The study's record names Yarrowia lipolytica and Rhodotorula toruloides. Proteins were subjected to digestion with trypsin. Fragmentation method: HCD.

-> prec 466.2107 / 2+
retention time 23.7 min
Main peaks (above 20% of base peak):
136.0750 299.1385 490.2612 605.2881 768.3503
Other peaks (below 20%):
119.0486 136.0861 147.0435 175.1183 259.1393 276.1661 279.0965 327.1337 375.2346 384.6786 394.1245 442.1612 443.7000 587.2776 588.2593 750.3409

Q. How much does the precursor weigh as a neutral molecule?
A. It is 930.407 Da, since (m/z − 1.00728) × 2 gives that value.

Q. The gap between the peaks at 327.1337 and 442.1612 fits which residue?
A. The gap equals 115.0275 and corresponds to aspartate (D), which has a residue mass of 115.0269.

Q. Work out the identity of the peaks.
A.
175.1183 → y1
276.1661 → y2
375.2346 → y3
490.2612 → y4
605.2881 → y5
768.3503 → y6
384.6786 → y6++
327.1337 → b2
442.1612 → b3
259.1393 → y2-NH3
587.2776 → y5-H2O
588.2593 → y5-NH3
750.3409 → y6-H2O
299.1385 → a2
279.0965 → internal YD
394.1245 → internal YDD
136.0750 → imm Y

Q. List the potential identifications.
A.
  YYDDVTR (confidence 0.99)

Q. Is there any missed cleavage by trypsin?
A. No missed sites.

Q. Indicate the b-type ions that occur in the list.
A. b2 and b3.

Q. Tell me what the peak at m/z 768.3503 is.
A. The identity of the m/z 768.3503 peak is y6: the last 6 residues (YDDVTR), charge 1+.

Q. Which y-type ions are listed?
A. y1, y2, y3, y4, y5 and y6.